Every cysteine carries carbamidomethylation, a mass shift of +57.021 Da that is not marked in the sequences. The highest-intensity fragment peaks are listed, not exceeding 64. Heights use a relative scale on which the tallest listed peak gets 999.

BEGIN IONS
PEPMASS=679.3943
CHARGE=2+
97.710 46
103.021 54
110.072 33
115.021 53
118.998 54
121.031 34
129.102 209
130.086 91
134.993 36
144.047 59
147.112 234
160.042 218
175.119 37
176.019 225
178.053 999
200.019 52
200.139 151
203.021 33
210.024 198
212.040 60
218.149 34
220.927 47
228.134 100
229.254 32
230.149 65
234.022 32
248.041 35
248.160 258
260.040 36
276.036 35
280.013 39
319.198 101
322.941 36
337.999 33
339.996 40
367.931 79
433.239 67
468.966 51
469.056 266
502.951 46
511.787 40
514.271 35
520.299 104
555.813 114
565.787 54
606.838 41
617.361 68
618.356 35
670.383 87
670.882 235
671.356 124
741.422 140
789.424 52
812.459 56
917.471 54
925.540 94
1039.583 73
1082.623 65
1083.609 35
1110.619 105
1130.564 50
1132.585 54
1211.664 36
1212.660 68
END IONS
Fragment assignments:
- 147.11: y1
- 248.16: y2
- 319.20: y3
- 433.24: y4
- 617.36: y6
- 741.42: b6
- 812.46: b7
- 925.54: b8
- 1039.58: b9
- 520.30: b9(2+)
- 1110.62: b10
- 555.81: b10(2+)
- 1211.66: b11
- 129.10: y1-H2O
- 130.09: y1-NH3
- 230.15: y2-H2O
- 1212.66: y11-NH3
- 606.84: y11-NH3(2+)
- 511.79: b9-NH3(2+)
- 1082.62: a10
- 670.38: p-H2O(2+)
- 670.88: p-NH3(2+)
Likeliest peptide: KLRVEDALNATK 0.99
Formula: C58H104N18O19 | Monoisotopic mass: 1356.7725 Da | Precursor error: +1.1 ppm | Explained intensity: 38% | Backbone bonds with an ion: 6 of 11 | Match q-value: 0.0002 | Stretches of unproven order: K1-D6

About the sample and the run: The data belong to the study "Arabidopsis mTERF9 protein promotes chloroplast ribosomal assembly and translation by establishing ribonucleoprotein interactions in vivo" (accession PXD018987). Biological source: Arabidopsis thaliana. The protease used was trypsin. Instrument used: Q Exactive.